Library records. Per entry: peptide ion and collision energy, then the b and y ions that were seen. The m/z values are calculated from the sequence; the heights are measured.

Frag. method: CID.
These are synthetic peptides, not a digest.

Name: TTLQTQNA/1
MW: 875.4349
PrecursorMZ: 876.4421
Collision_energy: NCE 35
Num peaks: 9
316.187 2 b(3)
332.156 6 y(3)
433.204 23 y(4)
444.245 10 b(4)
545.293 24 b(5)
561.263 15 y(5)
673.352 19 b(6)
674.347 100 y(6)
787.394 18 b(7)

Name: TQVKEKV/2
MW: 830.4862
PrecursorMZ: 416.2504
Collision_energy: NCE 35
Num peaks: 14
229.142 3 b(4)^2
230.114 64 b(2)
246.181 8 y(2)
301.697 2 y(5)^2
329.182 14 b(3)
357.711 52 b(6)^2
365.727 6 y(6)^2
375.224 9 y(3)
457.277 3 b(4)
503.319 31 y(4)
586.320 13 b(5)
602.387 100 y(5)
714.414 12 b(6)
730.446 1 y(6)

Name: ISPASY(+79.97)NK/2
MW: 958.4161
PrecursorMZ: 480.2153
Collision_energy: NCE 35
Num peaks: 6
201.123 5 b(2)
380.157 100 y(6)^2
423.673 4 y(7)^2
591.217 2 y(4)
759.307 15 y(6)
846.339 1 y(7)

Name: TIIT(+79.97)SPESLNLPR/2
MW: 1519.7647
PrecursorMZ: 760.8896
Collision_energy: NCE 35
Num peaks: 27
215.139 1 b(2)
272.172 29 y(2)
328.223 6 b(3)
350.211 1 y(6)^2
385.256 22 y(3)
463.259 4 y(8)^2
499.299 30 y(4)
506.775 2 y(9)^2
509.237 2 b(4)
596.269 20 b(5)
597.282 4 y(10)^2
612.383 12 y(5)
653.824 22 y(11)^2
693.322 2 b(6)
699.415 44 y(6)
710.366 2 y(12)^2
822.365 4 b(7)
828.457 4 y(7)
909.396 2 b(8)
925.510 100 y(8)
1012.542 17 y(9)
1022.481 2 b(9)
1136.523 5 b(10)
1193.556 14 y(10)
1249.608 14 b(11)
1306.640 5 y(11)
1346.660 1 b(12)

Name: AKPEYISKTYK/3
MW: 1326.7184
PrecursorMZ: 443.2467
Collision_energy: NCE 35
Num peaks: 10
155.592 3 y(2)^2
200.139 15 b(2)
411.224 2 y(3)
426.235 2 b(4)
451.753 5 y(7)^2
564.800 100 y(9)^2
589.298 3 b(5)
591.314 2 b(10)^2
626.351 5 y(5)
902.498 5 y(7)

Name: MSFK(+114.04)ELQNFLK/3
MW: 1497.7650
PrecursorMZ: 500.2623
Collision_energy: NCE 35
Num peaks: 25
147.113 1 y(1)
219.080 6 b(2)
260.197 2 y(2)
304.647 2 b(4)^2
325.187 2 y(5)^2
366.148 1 b(3)
369.168 4 b(5)^2
381.729 9 y(6)^2
407.265 3 y(3)
425.710 12 b(6)^2
446.250 2 y(7)^2
489.739 4 b(7)^2
521.308 17 y(4)
546.761 1 b(8)^2
567.319 7 y(8)^2
608.286 3 b(4)
620.295 3 b(9)^2
640.854 40 y(9)^2
649.367 28 y(5)
676.837 6 b(10)^2
684.370 100 y(10)^2
737.329 6 b(5)
762.451 6 y(6)
850.413 2 b(6)
891.493 3 y(7)

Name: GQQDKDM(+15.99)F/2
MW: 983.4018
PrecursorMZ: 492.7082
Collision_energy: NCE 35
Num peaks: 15
166.086 20 y(1)
186.087 29 b(2)
313.122 6 y(2)
314.146 15 b(3)
400.168 26 y(6)^2
410.169 79 b(7)^2
428.149 20 y(3)
429.173 13 b(4)
464.197 13 y(7)^2
556.244 6 y(4)
557.268 12 b(5)
671.271 41 y(5)
672.295 26 b(6)
799.329 100 y(6)
819.330 51 b(7)

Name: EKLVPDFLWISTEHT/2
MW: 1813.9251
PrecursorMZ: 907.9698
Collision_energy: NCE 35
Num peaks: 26
258.145 2 b(2)
371.229 4 b(3)
470.297 18 b(4)
487.215 2 y(4)
574.247 6 y(5)
664.866 2 b(11)^2
673.325 2 y(11)^2
682.377 3 b(6)
687.331 5 y(6)
722.859 2 y(12)^2
779.401 2 y(13)^2
829.445 1 b(7)
843.448 3 y(14)^2
848.441 10 b(14)^2
873.410 8 y(7)
942.529 2 b(8)
986.494 4 y(8)
1128.609 2 b(9)
1133.563 8 y(9)
1241.693 4 b(10)
1248.589 2 y(10)
1328.725 5 b(11)
1345.642 100 y(11)
1444.711 8 y(12)
1557.795 6 y(13)
1558.815 6 b(13)

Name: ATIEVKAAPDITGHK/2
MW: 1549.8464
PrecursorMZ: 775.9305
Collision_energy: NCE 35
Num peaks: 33
284.172 2 y(2)
341.193 4 y(3)
384.206 2 y(7)^2
415.219 18 b(4)
441.258 2 b(9)^2
442.241 6 y(4)
498.772 3 b(10)^2
514.287 18 b(5)
519.291 6 y(10)^2
555.325 24 y(5)
568.825 19 y(11)^2
605.838 2 b(12)^2
633.346 9 y(12)^2
634.348 4 b(13)^2
642.382 6 b(6)
670.352 5 y(6)
689.888 17 y(13)^2
702.878 27 b(14)^2
713.419 55 b(7)
740.412 12 y(14)^2
767.405 89 y(7)
784.456 19 b(8)
838.442 58 y(8)
881.509 1 b(9)
909.479 100 y(9)
996.536 14 b(10)
1037.574 59 y(10)
1109.620 6 b(11)
1136.642 19 y(11)
1210.668 4 b(12)
1265.685 3 y(12)
1267.689 6 b(13)
1404.748 4 b(14)

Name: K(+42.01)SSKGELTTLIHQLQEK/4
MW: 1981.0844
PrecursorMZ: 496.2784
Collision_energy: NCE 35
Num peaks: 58
147.113 4 y(1)
173.092 4 b(3)^2
202.611 1 y(3)^2
237.140 2 b(4)^2
258.145 6 b(2)
259.153 3 y(4)^2
261.477 9 y(6)^3
265.650 2 b(5)^2
276.155 4 y(2)
299.171 2 y(7)^3
323.182 3 y(5)^2
325.510 3 b(9)^3
330.172 5 b(6)^2
336.866 2 y(8)^3
345.177 3 b(3)
363.205 4 b(10)^3
370.549 4 y(9)^3
386.714 21 b(7)^2
391.711 16 y(6)^2
400.899 9 b(11)^3
404.214 5 y(3)
437.237 18 b(8)^2
441.926 7 y(11)^3
446.586 15 b(12)^3
448.253 11 y(7)^2
473.272 19 b(4)
484.940 11 y(12)^3
487.761 100 b(9)^2
489.272 9 b(13)^3
504.795 13 y(8)^2
517.298 9 y(4)
526.966 3 b(14)^3
530.293 3 b(5)
544.303 6 b(10)^2
546.646 8 y(14)^3
555.319 34 y(9)^2
569.653 11 b(15)^3
575.656 17 y(15)^3
600.845 8 b(11)^2
604.667 26 y(16)^3
605.843 47 y(10)^2
612.667 15 b(16)^3
645.357 16 y(5)
659.336 31 b(6)
662.385 23 y(11)^2
669.375 6 b(12)^2
726.906 3 y(12)^2
733.404 3 b(13)^2
755.417 10 y(13)^2
772.420 8 b(7)
782.416 9 y(6)
789.946 4 b(14)^2
819.465 6 y(14)^2
853.975 5 b(15)^2
862.981 2 y(15)^2
873.468 3 b(8)
895.500 3 y(7)
974.515 2 b(9)

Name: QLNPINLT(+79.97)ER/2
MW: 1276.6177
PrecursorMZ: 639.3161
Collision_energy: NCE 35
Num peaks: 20
242.150 23 b(2)
304.162 12 y(2)
356.193 15 b(3)
413.197 16 y(6)^2
453.246 7 b(4)
461.723 81 y(7)^2
485.176 30 y(3)
518.745 25 y(8)^2
566.330 6 b(5)
575.287 4 y(9)^2
598.260 31 y(4)
680.373 4 b(6)
712.303 48 y(5)
793.457 6 b(7)
825.387 7 y(6)
922.439 100 y(7)
974.471 2 b(8)
1036.482 24 y(8)
1103.513 1 b(9)
1149.566 1 y(9)

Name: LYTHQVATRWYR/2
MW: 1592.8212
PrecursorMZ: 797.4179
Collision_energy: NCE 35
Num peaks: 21
338.182 17 y(2)
457.740 8 b(8)^2
515.261 17 b(4)
524.262 42 y(3)
540.291 17 y(8)^2
608.820 58 y(9)^2
628.830 33 b(10)^2
643.320 42 b(5)
659.344 50 y(10)^2
680.363 17 y(4)
710.362 42 b(11)^2
740.876 25 y(11)^2
742.388 50 b(6)
781.410 25 y(5)
813.425 17 b(7)
852.448 17 y(6)
951.516 25 y(7)
1070.574 33 b(9)
1079.574 17 y(8)
1256.653 17 b(10)
1419.717 100 b(11)